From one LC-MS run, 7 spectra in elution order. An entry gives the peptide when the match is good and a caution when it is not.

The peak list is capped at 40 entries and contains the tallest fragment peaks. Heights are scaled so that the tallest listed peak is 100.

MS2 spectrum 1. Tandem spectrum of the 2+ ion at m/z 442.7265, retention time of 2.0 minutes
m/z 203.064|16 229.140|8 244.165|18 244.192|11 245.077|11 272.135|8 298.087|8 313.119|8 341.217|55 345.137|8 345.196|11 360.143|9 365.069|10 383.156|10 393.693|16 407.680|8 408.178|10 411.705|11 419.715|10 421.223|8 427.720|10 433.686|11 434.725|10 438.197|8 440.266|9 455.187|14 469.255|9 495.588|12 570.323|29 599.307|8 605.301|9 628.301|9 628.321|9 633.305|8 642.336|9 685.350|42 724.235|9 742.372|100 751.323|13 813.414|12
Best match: AAGDTGAPPK
Assignment confidence: near certain
Molecular formula: C37H61N11O14
Taxon: Chaetomium globosum
Assignments: y2 at 244.165; y3 at 341.217; b6-H2O at 455.187; y6 at 570.323; y7 at 685.350; y8 at 742.372; y9 at 813.414

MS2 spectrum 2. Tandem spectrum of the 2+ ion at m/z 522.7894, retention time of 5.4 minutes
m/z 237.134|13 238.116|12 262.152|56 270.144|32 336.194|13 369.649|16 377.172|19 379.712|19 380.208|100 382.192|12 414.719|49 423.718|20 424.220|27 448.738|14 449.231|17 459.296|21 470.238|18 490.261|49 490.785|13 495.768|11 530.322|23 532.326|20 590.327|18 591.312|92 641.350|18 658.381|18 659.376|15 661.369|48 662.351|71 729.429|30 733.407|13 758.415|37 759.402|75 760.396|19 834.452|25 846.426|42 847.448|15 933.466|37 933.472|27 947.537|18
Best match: DSLAQAAQLK
Assignment confidence: likely
Assignments: y4 at 459.296; y5 at 530.322; y6-NH3 at 641.350; y6 at 658.381; y7 at 729.429

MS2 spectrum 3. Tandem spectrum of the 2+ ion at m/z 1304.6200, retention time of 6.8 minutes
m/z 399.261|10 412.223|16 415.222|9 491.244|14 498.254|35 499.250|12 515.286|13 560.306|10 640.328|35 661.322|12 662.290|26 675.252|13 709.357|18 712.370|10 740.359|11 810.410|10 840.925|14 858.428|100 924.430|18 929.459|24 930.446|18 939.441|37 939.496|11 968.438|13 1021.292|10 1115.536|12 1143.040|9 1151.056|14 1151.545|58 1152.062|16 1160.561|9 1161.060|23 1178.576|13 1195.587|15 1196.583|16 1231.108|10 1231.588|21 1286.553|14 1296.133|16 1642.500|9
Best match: APAAEPTATEPAAATEEAAPVAETAAAE
Assignment confidence: very likely
Molecular formula: C110H174N28O45
Taxon: Chaetomium globosum
Assignments: internal PAAAT at 412.223; y7 at 662.290; b8 at 709.357; b9 at 810.410; y9 at 858.428; y10 at 929.459; b10 at 939.441; b13-H2O at 1160.561; b13 at 1178.576; b14-H2O at 1231.588; parent-NH3 2+ at 1296.133

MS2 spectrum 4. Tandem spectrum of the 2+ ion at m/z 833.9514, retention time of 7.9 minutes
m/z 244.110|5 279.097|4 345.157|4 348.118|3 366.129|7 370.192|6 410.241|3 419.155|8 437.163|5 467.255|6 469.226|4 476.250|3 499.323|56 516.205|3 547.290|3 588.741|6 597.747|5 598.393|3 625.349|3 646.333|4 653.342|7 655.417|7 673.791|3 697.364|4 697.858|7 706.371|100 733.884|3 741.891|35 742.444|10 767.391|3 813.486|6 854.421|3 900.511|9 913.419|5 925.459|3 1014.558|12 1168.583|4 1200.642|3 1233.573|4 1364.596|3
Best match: LAAPGGWNSASGVPAALK
Assignment confidence: near certain
Molecular formula: C75H119N21O22
Taxon: Chaetomium globosum
Assignments: internal GW at 244.110; b5 at 410.241; b6 at 467.255; y5 at 499.323; y6 at 598.393; a7 at 625.349; b7 at 653.342; y7 at 655.417; y15-H2O 2+ at 697.364; y15-NH3 2+ at 697.858; y15 2+ at 706.371; y16 2+ at 741.891; y8 at 742.444; b8 at 767.391; y9 at 813.486; b9 at 854.421; y10 at 900.511; b10 at 925.459; y11 at 1014.558; b13 at 1168.583; y12 at 1200.642

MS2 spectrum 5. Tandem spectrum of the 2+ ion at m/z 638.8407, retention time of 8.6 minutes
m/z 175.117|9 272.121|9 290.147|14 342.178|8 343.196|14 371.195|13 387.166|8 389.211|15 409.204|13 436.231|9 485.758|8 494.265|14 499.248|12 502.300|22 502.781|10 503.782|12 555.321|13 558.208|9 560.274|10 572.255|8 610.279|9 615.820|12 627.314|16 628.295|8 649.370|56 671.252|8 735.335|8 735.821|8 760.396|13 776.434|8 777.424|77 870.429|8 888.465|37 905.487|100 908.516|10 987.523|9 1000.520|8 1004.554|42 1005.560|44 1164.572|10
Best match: GDVVQQFLVDR with an M+1 precursor
Assignment confidence: near certain
Molecular formula: C56H90N16O18
Taxon: Chaetomium globosum
Assignments: y1 at 175.117; b3 at 272.121; y2 at 290.147; a4 at 343.196; b4 at 371.195; y3 at 389.211; y8-NH3 2+ at 494.265; b5 at 499.248; y4 at 502.300; y8 2+ at 502.781; b6-NH3 at 610.279; b6 at 627.314; y5 at 649.370; y6-NH3 at 760.396; y6 at 777.424; b8-NH3 at 870.429; y7-NH3 at 888.465; y7 at 905.487; y8-NH3 at 987.523; y8 at 1004.554; y8 13C at 1005.560

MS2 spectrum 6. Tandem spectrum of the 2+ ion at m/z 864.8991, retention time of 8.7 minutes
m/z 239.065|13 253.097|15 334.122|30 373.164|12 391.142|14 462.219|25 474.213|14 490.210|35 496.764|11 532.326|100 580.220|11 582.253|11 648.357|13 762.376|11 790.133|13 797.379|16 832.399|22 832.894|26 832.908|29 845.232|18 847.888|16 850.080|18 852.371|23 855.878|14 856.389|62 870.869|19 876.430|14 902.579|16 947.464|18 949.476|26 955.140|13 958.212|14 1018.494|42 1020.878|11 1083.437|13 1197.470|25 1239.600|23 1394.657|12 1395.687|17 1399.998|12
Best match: WM(ox)GVGYAANDDPFIR with an M+1 precursor
Assignment confidence: likely
Could also be: W(ox)MGVGYAANDDPFIR with an M+1 precursor [long shot]
The site of the modification is ambiguous.
Taxon: Chaetomium globosum
Assignments under the best match: b2 at 334.122; b3 at 391.142; a4 at 462.219; b4 at 490.210; y4 at 532.326; y6 at 762.376; parent-CH4SO 2+ at 832.399; parent-CH4SO 2+ 13C at 832.894; parent-CH4SO 2+ 13C at 832.908; b8 at 852.371; parent-NH3 2+ at 855.878; y7 at 876.430; y8 at 947.464; y9 at 1018.494; y13 at 1394.657

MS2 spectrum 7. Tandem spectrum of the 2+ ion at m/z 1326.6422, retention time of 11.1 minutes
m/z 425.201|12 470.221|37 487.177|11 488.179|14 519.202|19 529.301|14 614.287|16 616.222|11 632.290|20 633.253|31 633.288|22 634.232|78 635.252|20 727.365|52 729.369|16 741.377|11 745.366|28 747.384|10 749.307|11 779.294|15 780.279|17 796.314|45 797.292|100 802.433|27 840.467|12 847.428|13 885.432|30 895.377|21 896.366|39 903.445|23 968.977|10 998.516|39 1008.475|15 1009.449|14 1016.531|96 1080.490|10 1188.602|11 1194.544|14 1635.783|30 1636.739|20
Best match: DTATVGSITGLPSGTVNALVYN(deam)GNAEE with an M+1 precursor
Assignment confidence: likely
Could also be: DTATVGSITGLPSGTVNALVYNGN(deam)AEE with an M+1 precursor [long shot]
Taxon: Chaetomium globosum
Assignments under the best match: b5-H2O at 470.221; y5 at 519.202; b7-H2O at 614.287; y6-H2O at 616.222; b7 at 632.290; b7 13C at 633.288; y6 at 634.232; b8-H2O at 727.365; b8 at 745.366; y7-H2O at 779.294; y7-NH3 at 780.279; y7 at 797.292; b10-H2O at 885.432; y8 at 896.366; b10 at 903.445; b11-H2O at 998.516; y9 at 1009.449; b11 at 1016.531; y10 at 1080.490; y11 at 1194.544

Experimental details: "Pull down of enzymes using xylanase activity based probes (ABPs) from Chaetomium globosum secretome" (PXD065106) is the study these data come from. Sample species: Chaetomium globosum. Secretome reacted with probe 3-Bio or DMSO, acetone precipitated, captured on streptavidin magnetic beads, washed, trypsin digested on beads, EvoTip, timsTOF HT LC-MS/MS. Sample details: material: secretome; medium: Mandels medium with 10 g/L arabinoxylan; extract: streptavidin bead pull-down, tryptic digest. The proteins were cleaved with trypsin. For these measurements the instrument was timsTOF HT.